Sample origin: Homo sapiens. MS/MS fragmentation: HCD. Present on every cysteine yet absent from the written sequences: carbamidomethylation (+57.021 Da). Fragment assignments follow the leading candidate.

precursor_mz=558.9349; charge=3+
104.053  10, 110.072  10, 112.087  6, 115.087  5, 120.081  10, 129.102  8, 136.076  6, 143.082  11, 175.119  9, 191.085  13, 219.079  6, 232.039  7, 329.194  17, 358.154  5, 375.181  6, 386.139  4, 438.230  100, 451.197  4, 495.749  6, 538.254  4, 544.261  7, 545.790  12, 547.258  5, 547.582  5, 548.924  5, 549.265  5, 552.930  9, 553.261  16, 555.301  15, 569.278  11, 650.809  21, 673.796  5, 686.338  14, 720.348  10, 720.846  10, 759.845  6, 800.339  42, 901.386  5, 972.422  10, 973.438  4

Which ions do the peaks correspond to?
175.119 -> y1 +R, 329.194 -> y3 +PG, 438.230 -> y8²⁺, 569.278 -> y10²⁺ +FD, 650.809 -> y11²⁺ +Y, 219.079 -> b2 +SM, 375.181 -> b3 +R, 800.339 -> b6 +YFD, 901.386 -> b7 +T, 451.197 -> b7²⁺, 972.422 -> b8 +A, 673.796 -> b11²⁺ +MSR, 555.301 -> y5-NH3, 686.338 -> y6-NH3, 720.348 -> y12-NH3²⁺, 358.154 -> b3-NH3, 191.085 -> a2, 552.930 -> parent-H2O³⁺, 553.261 -> parent-NH3³⁺, 104.053 -> M immonium, 112.087 -> R-NH3 immonium, 120.081 -> F immonium, 136.076 -> Y immonium, 720.846 -> y12-NH3²⁺ M+1

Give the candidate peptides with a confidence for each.
SMRYFDTAMSRPGR [confident, 99%]